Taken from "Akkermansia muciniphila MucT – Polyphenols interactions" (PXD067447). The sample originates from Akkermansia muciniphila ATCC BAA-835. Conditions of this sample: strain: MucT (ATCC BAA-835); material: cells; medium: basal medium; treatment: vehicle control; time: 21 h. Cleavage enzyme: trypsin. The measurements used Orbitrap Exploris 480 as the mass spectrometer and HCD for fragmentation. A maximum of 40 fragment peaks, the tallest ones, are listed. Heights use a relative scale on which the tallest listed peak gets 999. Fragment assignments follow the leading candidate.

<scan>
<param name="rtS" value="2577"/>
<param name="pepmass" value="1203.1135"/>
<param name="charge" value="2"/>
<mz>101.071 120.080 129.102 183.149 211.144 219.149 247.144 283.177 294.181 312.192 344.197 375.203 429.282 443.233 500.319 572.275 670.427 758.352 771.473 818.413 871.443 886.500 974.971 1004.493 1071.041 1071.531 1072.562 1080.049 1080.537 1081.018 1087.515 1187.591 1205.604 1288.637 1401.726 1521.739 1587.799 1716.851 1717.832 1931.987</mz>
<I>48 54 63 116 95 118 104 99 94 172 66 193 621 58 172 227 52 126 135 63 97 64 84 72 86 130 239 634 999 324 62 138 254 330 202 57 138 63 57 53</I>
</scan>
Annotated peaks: y20++ = 1080.049, y4 = 429.282, y13 = 1288.637, y11 = 1072.562, internal PITME = 572.275, y14 = 1401.726, y5 = 500.319, internal PIT = 312.192, y12 = 1187.591, y15 = 1587.799, y8 = 771.473, y20-NH3++ = 1071.531, internal PITMEW = 758.352, a2 = 219.149, internal PI-CO = 183.149, b2 = 247.144, internal PGK = 283.177, internal PI = 211.144, internal PIT-H2O = 294.181, y20-H2O++ = 1071.041, y18++ = 974.971, b8 = 1004.493, b3 = 344.197, y9 = 886.500, b7 = 818.413, y1-H2O = 129.102, y16 = 1716.851, internal PITM = 443.233, immonium F = 120.080, y7 = 670.427
Top hit: FVPITMEWLTDGEDTGLAPGKK
Assignment confidence: firm
Elemental formula: C109H169N25O34S | Monoisotopic mass: 2404.1984 Da | Precursor error: +5.8 ppm | Backbone bonds with an ion: 14 of 21 | Organism: Akkermansia muciniphila | Observed mass: 2404.212 Da | Residues the ladder does not order: F1-V2, T5-M6, G12-E13, G16-L17, P19-K22